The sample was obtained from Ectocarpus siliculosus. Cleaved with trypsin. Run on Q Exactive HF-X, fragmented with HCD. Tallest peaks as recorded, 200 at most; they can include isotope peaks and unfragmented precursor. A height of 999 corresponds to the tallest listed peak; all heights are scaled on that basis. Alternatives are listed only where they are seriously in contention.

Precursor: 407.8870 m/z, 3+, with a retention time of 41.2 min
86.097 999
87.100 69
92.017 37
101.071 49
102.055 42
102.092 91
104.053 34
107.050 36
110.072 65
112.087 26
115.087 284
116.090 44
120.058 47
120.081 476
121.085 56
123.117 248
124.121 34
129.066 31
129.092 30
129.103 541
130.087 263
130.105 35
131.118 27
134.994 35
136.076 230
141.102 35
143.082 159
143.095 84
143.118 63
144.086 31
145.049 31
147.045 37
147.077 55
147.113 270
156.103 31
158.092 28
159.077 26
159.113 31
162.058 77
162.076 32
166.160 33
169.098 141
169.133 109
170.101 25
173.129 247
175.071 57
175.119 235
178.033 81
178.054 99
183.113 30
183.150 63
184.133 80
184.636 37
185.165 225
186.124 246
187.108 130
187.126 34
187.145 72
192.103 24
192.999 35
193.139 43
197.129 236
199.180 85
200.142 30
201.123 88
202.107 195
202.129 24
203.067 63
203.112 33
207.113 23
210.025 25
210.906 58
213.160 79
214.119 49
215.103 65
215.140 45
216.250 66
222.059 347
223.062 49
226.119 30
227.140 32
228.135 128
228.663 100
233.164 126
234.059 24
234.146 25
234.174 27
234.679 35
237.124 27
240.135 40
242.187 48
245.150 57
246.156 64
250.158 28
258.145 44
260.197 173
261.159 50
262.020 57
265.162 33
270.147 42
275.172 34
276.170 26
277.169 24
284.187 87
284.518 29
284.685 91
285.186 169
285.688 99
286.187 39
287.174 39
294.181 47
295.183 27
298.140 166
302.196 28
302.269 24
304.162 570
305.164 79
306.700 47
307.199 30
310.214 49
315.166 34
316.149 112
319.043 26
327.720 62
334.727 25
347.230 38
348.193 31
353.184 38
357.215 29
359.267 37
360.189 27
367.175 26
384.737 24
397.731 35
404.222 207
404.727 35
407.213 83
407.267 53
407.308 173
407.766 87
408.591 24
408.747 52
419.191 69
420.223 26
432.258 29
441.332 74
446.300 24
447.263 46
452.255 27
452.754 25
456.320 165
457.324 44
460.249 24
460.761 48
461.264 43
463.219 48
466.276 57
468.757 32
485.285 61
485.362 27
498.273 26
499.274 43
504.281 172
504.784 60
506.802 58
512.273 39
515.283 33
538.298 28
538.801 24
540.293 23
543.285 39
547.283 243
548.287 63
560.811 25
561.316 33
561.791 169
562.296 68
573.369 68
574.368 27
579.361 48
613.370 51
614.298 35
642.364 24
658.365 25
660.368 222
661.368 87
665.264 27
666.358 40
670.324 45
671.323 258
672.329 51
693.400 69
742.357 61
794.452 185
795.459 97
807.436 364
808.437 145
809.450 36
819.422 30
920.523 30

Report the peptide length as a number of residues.
Number of residues: 10.

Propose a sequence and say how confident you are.
1. VDSIFIKDER (prob. 99%)

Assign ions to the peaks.
175.12 -> y1; 304.16 -> y2; 419.19 -> y3; 547.28 -> y4; 660.37 -> y5; 807.44 -> y6; 404.22 -> y6^2; 920.52 -> y7; 460.76 -> y7^2; 504.28 -> y8^2; 561.79 -> y9^2; 215.10 -> b2; 158.09 -> y1-NH3; 452.26 -> y7-NH3^2; 187.11 -> a2; 298.14 -> int(DSI-H2O); 316.15 -> int(DSI); 348.19 -> int(SIF); 357.22 -> int(IKD); 463.22 -> int(DSIF); 86.10 -> imm L/I; 102.06 -> imm E; 112.09 -> imm R-NH3; 120.08 -> imm F; 87.10 -> imm L/I M+1; 121.09 -> imm F M+1; 305.16 -> y2 M+1; 404.73 -> y6^2 M+1; 452.75 -> y7-NH3^2 M+1; 461.26 -> y7^2 M+1; 504.78 -> y8^2 M+1; 548.29 -> y4 M+1; 562.30 -> y9^2 M+1; 661.37 -> y5 M+1; 808.44 -> y6 M+1
Probable co-eluting peptide: VLNVTNIYRK [z=3] - 147.11 -> y1; 213.16 -> b2; 466.28 -> y3; 579.36 -> y4; 693.40 -> y5; 794.45 -> y6